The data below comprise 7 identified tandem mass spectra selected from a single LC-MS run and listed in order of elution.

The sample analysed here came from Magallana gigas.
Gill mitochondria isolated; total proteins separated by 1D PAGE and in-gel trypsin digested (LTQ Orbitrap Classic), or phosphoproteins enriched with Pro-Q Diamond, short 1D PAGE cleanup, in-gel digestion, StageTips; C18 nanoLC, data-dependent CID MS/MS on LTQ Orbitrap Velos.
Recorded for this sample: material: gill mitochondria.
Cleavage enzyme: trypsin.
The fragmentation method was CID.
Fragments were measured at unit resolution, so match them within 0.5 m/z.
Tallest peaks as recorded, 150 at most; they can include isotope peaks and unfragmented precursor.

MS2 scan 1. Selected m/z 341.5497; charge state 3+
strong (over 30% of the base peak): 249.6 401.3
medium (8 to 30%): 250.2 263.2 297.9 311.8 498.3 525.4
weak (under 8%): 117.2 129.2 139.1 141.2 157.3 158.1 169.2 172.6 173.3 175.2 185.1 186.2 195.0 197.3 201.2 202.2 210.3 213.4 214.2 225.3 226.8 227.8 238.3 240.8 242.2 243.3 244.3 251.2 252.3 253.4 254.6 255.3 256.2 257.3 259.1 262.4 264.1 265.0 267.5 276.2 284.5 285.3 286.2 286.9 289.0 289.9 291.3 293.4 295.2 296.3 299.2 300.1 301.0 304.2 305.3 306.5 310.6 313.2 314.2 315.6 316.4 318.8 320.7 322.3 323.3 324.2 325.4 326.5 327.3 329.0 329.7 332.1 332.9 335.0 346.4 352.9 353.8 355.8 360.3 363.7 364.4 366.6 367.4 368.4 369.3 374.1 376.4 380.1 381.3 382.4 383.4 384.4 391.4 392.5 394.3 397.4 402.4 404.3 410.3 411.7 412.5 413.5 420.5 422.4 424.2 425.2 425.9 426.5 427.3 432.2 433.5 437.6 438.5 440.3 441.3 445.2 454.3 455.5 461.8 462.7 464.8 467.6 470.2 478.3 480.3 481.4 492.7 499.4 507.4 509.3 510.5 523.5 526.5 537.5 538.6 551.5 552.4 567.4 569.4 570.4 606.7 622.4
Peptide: IKVIAPPER (0.90)
Labelled peaks: y4++ at 249.6 | b5++ at 263.2 | y5++ at 285.3 | b6++ at 311.8 | y3 at 401.3 | y3 M+1 at 402.4 | y8++ at 455.5 | y4 at 498.3 | y4 M+1 at 499.4 | b5 at 525.4 | b5 M+1 at 526.5

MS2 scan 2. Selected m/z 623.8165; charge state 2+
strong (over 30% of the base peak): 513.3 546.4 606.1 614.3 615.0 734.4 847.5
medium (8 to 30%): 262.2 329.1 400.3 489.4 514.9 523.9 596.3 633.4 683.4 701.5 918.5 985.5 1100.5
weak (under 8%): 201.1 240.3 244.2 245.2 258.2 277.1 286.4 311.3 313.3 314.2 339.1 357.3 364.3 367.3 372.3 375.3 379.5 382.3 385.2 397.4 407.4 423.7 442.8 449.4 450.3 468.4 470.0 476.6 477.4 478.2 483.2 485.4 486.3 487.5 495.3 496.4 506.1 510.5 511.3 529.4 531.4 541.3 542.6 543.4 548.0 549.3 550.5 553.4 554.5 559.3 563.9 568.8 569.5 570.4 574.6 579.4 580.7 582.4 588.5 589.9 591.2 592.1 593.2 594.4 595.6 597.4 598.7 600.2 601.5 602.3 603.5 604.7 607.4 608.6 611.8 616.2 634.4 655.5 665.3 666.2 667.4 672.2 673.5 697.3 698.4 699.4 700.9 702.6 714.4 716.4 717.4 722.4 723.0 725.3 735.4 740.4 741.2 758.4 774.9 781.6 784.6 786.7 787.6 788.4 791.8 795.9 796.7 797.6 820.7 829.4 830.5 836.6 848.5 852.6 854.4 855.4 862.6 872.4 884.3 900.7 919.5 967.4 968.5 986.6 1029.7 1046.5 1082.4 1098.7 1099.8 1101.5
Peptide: AEQALTSGNLDK (0.99)
Labelled peaks: b2 at 201.1 | y2 at 262.2 | b3 at 329.1 | y3 at 375.3 | b4 at 400.3 | a5 at 485.4 | y4 at 489.4 | b5-H2O at 495.3 | b5 at 513.3 | y10-H2O++ at 514.9 | y10++ at 523.9 | y5 at 546.4 | b6-H2O at 596.3 | b6 at 614.3 | p-H2O++ at 615.0 | y6 at 633.4 | y6 M+1 at 634.4 | b7-H2O at 683.4 | b7 at 701.5 | b7 M+1 at 702.6 | y7-H2O at 716.4 | y7-NH3 at 717.4 | y7 at 734.4 | y7 M+1 at 735.4 | b8-H2O at 740.4 | b8-H2O M+1 at 741.2 | b8 at 758.4 | y8 at 847.5 | y8 M+1 at 848.5 | b9 at 872.4 | y9 at 918.5 | y9 M+1 at 919.5 | b10-H2O at 967.4 | b10 at 985.5 | b10 M+1 at 986.6 | y10 at 1046.5 | b11 at 1100.5 | b11 M+1 at 1101.5

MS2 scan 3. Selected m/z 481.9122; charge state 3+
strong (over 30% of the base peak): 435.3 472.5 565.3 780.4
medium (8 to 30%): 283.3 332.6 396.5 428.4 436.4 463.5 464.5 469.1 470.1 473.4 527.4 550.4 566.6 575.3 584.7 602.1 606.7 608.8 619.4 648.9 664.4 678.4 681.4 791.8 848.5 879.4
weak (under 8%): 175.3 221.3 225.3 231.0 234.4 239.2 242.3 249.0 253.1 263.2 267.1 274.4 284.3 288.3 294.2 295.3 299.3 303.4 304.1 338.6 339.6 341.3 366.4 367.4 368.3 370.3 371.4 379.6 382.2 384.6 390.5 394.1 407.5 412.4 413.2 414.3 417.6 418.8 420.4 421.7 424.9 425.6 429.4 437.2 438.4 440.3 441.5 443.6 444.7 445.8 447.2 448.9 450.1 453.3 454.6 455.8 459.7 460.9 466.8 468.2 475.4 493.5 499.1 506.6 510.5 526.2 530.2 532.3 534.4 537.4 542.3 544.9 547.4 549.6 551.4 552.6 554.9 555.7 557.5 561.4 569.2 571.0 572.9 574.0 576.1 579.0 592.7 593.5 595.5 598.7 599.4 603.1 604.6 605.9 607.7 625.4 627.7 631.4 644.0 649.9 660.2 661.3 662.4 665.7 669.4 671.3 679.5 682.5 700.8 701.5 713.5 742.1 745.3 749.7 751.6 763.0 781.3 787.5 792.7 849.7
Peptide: FFQEEVVPPHSK (0.99)
Labelled peaks: y5++ at 283.3 | y6++ at 332.6 | y5 at 565.3 | y10++ at 575.3 | y11++ at 648.9 | y6 at 664.4 | b5 at 681.4 | b5 M+1 at 682.5 | b6 at 780.4 | b6 M+1 at 781.3 | b7 at 879.4

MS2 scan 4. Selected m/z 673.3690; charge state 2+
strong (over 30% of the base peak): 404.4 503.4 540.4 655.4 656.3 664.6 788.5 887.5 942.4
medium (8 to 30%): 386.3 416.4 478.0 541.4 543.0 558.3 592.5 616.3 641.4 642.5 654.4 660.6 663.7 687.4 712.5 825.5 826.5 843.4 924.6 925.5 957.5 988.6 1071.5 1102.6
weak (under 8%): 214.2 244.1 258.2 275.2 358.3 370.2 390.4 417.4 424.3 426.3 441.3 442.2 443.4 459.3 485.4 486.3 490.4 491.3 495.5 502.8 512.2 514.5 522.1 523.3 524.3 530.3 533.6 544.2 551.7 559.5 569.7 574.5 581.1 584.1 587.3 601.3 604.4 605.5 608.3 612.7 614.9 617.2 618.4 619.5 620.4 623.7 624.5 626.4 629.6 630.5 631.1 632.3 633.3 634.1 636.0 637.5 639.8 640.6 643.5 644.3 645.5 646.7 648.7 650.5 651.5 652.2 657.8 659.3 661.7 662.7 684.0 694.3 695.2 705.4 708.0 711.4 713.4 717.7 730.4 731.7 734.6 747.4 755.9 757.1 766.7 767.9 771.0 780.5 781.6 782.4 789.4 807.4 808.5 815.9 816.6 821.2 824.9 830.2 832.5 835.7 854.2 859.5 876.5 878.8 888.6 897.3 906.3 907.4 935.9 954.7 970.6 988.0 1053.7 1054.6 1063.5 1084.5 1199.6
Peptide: SGVNTVTALVEQK (0.99)
Labelled peaks: b3 at 244.1 | y2-NH3 at 258.2 | y2 at 275.2 | y3 at 404.4 | b5 at 459.3 | y4 at 503.4 | b6-H2O at 540.4 | b6-H2O M+1 at 541.4 | y10-H2O++ at 543.0 | b6 at 558.3 | y11-H2O++ at 592.5 | y5 at 616.3 | y5 M+1 at 617.2 | b7-H2O at 641.4 | b7 at 659.3 | p-H2O++ at 664.6 | y6 at 687.4 | b8 at 730.4 | y7 at 788.5 | y7 M+1 at 789.4 | b9-H2O at 825.5 | b9 at 843.4 | y8 at 887.5 | y8 M+1 at 888.6 | b10-H2O at 924.6 | b10 at 942.4 | y9 at 988.6 | b11 at 1071.5 | y10 at 1102.6 | b12 at 1199.6

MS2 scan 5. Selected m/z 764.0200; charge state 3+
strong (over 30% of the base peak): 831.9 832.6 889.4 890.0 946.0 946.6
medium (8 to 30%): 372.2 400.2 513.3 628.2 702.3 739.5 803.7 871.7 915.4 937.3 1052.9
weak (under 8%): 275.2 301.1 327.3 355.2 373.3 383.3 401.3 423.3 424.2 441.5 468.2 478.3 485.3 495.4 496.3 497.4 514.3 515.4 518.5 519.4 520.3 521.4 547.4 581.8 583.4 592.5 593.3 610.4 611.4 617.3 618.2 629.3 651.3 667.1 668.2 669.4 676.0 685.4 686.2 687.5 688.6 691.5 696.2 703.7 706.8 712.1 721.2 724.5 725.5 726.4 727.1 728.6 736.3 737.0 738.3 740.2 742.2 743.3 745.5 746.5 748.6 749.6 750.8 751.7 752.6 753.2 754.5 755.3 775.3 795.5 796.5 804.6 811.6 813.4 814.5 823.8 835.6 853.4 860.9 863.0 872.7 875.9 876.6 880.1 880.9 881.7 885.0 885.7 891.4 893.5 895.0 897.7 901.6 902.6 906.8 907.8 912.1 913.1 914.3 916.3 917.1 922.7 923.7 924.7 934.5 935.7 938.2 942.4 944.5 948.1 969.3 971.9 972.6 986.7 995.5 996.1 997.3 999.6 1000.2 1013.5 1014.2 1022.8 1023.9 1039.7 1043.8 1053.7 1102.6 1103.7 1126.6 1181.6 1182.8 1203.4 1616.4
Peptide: GENVLDGGAPFYDTYETADKK (0.99)
Labelled peaks: b3 at 301.1 | y3-H2O or a4 at 372.2 | b4 at 400.2 | b4 M+1 at 401.3 | y8++ at 478.3 | a5 at 485.3 | b5-NH3 at 496.3 | b5-NH3 M+1 at 497.4 | b5 at 513.3 | b5 M+1 at 514.3 | b6 at 628.2 | b6 M+1 at 629.3 | b7 at 685.4 | b7 M+1 at 686.2 | y19+++ at 702.3 | y12++ at 739.5 | b8 at 742.2 | b8 M+1 at 743.3 | y14++ at 803.7 | b9 at 813.4 | b9 M+1 at 814.5 | y15++ at 831.9 | y16++ at 889.4 | b17++ at 915.4 | y17++ at 946.0 | y18++ at 995.5 | y19++ at 1052.9

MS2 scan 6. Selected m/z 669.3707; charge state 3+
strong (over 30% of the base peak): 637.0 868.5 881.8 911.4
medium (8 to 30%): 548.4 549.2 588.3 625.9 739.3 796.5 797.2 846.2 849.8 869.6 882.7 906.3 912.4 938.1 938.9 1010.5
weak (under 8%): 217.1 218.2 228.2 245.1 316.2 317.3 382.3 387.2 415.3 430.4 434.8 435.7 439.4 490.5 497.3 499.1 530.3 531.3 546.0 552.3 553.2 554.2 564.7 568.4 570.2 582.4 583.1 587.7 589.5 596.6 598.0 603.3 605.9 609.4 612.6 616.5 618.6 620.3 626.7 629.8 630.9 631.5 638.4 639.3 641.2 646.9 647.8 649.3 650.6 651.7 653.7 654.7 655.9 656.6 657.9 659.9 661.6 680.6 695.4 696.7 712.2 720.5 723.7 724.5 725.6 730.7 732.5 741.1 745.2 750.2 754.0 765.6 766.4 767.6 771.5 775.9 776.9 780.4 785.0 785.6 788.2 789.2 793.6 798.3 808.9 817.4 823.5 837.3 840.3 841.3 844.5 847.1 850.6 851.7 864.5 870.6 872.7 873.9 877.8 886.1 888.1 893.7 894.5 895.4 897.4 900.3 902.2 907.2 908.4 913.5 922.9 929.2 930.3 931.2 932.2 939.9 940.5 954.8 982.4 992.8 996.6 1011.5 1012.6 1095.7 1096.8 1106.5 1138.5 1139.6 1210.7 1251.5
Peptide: MLAVDHEDVKPDILILGK (0.99)
Labelled peaks: a2 at 217.1 | b2 at 245.1 | b3 at 316.2 | y8++ at 434.8 | y9++ at 499.1 | y10++ at 548.4 | y16+++ at 588.3 | y11++ at 605.9 | y17+++ at 625.9 | y6 at 656.6 | y13++ at 739.3 | y14++ or b7 at 796.5 | y15++ at 846.2 | y8 at 868.5 | y8 M+1 at 869.6 | y16++ at 881.8 | b16++ at 902.2 | b8 at 911.4 | b8 M+1 at 912.4 | y17++ at 938.1 | b9 at 1010.5 | b9 M+1 at 1011.5 | b10 at 1138.5 | b10 M+1 at 1139.6

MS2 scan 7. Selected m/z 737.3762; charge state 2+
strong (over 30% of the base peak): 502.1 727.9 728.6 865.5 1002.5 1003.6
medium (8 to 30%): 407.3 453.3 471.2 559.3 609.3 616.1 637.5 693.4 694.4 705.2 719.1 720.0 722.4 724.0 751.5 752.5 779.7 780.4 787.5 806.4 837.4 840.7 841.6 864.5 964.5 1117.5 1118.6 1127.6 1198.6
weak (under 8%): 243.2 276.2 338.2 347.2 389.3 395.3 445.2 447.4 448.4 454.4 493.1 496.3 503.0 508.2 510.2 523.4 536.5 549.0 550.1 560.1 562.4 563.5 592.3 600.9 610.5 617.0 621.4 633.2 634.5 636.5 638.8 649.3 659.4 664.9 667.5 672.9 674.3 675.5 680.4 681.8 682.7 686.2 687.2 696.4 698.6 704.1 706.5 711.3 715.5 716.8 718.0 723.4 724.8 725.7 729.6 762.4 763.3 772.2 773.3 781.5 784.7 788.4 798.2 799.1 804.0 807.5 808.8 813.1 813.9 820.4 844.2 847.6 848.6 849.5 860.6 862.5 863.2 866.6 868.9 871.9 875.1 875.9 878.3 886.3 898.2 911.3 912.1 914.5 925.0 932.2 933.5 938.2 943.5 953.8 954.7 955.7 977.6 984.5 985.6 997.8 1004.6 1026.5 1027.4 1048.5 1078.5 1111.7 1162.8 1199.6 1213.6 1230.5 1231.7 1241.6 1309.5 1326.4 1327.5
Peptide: FQAYVLDTFQNK (0.90) / ELLDPVIMDYHK via the M+1 peak (0.05)
Labelled peaks for the first candidate: b2 at 276.2 | b3 at 347.2 | y3 at 389.3 | b4 at 510.2 | b5-NH3 at 592.3 | b5 at 609.3 | y5 at 637.5 | b6 at 722.4 | b6 M+1 at 723.4 | p-H2O++ at 727.9 | y6 at 752.5 | b7-NH3 at 820.4 | b7 at 837.4 | y7 at 865.5 | y7 M+1 at 866.6 | y8 at 964.5 | y9 at 1127.6 | y10 at 1198.6 | y10 M+1 at 1199.6 | b10 at 1213.6